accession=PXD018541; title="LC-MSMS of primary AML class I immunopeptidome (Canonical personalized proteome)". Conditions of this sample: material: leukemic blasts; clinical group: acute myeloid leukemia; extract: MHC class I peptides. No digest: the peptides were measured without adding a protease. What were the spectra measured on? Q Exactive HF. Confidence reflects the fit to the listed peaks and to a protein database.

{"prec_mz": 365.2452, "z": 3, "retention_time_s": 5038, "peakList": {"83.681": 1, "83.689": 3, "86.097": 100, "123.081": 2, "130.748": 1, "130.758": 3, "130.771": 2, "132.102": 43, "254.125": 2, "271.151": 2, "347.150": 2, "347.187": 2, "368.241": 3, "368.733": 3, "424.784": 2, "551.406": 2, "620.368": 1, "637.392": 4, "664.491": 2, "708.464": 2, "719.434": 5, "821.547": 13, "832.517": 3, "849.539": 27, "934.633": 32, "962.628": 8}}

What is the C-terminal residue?
Residue: leucine or isoleucine (L/I).

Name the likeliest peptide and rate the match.
NRLPRVLIL (confident)

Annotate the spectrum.
132.102 = y1; 271.151 = b2; 637.392 = b5; 368.733 = b6(2+); 849.539 = b7; 962.628 = b8; 254.125 = b2-NH3; 620.368 = b5-NH3; 719.434 = b6-NH3; 832.517 = b7-NH3; 821.547 = a7; 934.633 = a8; 86.097 = imm L/I

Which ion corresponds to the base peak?
The peak at m/z 86.097 is assigned to imm L/I, which represents the immonium ion of leucine or isoleucine.